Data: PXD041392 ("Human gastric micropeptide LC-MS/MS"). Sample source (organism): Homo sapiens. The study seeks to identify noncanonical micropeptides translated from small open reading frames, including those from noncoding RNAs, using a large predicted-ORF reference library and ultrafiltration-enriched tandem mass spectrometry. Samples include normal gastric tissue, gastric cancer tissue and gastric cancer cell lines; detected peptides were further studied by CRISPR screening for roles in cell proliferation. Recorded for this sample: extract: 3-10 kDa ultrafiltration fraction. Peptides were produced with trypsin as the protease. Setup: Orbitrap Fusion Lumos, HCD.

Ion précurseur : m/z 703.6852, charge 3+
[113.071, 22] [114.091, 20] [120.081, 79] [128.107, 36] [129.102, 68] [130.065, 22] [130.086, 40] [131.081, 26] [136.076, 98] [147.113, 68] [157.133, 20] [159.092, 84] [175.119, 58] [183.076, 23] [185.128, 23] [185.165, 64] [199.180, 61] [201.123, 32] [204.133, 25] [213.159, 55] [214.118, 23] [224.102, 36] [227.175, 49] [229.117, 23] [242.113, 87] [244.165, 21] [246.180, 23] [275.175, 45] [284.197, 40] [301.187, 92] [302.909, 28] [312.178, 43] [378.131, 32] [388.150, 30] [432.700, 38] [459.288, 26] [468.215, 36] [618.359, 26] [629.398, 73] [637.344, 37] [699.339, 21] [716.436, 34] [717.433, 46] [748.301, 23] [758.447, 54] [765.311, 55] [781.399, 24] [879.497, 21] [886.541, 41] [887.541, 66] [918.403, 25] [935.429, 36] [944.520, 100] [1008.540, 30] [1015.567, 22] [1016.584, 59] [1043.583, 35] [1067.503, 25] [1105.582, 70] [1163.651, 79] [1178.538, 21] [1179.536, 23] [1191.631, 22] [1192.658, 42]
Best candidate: YM(+15.99)NSGPVVAMVWEGLNVVK
P(correct): 99%
Runners-up: none close
Mods: oxidation on M2; Calculated mass: 2108.0435 Da; Precursor error: -4.6 ppm; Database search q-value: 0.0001; Observed mass: 2108.034 Da
Peak annotations:
147.113 → y1
246.180 → y2
459.288 → y4
629.398 → y6
758.447 → y7
944.520 → y8
1043.583 → y9
765.311 → b7
935.429 → b9
129.102 → y1-H2O
130.086 → y1-NH3
748.301 → b7-NH3
918.403 → b9-NH3
224.102 → int SGP-H2O
242.113 → int SGP
136.076 → imm(Y)
159.092 → imm(W)